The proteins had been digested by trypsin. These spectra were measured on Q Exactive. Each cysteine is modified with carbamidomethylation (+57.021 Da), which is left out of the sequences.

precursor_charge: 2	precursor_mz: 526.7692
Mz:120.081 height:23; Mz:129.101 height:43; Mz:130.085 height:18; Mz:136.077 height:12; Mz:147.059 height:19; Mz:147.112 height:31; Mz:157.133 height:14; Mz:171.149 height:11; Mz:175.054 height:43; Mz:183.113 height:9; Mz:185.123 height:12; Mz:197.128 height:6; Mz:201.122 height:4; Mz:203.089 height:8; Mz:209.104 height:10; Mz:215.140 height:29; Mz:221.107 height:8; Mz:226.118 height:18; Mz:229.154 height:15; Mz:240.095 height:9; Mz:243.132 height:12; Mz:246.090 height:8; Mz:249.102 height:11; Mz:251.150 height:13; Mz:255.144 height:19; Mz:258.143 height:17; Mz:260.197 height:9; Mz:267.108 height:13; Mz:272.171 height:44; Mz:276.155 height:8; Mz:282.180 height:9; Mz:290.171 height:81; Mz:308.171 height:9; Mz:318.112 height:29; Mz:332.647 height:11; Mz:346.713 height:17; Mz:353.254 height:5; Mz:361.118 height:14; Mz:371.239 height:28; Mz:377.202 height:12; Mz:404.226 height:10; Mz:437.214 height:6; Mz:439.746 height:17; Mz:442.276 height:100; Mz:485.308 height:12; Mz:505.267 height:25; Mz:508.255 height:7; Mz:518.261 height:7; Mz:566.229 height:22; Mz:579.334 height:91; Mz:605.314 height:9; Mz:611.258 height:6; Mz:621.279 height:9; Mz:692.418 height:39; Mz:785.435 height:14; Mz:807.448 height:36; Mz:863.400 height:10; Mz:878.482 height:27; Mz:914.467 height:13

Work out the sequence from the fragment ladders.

The precursor's neutral mass is 1051.524 Da, given m/z 526.7692 and charge 2+.

y fragments, read from the C-terminus, starting with one water and one proton (19.018):
y2 272.171: +253.153 = perhaps P + R (order unknown)
y3 371.239: +99.068 = V
y4 442.276: +71.037 = A
y5 579.334: +137.058 = H
y6 692.418: +113.084 = L/I
y7 807.448: +115.030 = D
y8 878.482: +71.034 = A
Interval from the last y ion to the full peptide (MH+): 174.05 = tentatively S + S

From a start of one proton (1.007), the b ions read from the N-terminal end:
b ion 175.054: +174.047 = tentatively S + S
b ion 246.090: +71.036 = A
b ion 361.118: +115.028 = D
b ion 611.258: +250.140 = perhaps H + L/I (order unknown)

Putting the steps together: <gap 174.047>ADLHAV<gap 253.153>. This is not a full sequence. Leu and Ile weigh the same, so both are written L.

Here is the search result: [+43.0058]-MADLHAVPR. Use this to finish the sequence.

174.047: [+43.0058]-M, 174.046 by calculation
253.153: PR, 253.154 by calculation
Peptide mass: 1051.523 Da (calculated).

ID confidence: 90%
Fragment assignments:
| m/z | ion |
|---|---|
| 147.059 | a1 |
| 175.054 | b1 |
| 197.128 | internal VP |
| 209.104 | internal HA |
| 246.090 | b2 |
| 251.150 | internal LH |
| 255.144 | y2-NH3 |
| 272.171 | y2 |
| 290.171 | y5^2 |
| 308.171 | internal HAV |
| 332.647 | b6-H2O^2 |
| 346.713 | y6^2 |
| 361.118 | b3 |
| 371.239 | y3 |
| 404.226 | y7^2 |
| 437.214 | internal ADLH |
| 439.746 | y8^2 |
| 442.276 | y4 |
| 579.334 | y5 |
| 611.258 | b5 |
| 692.418 | y6 |
| 807.448 | y7 |
| 878.482 | y8 |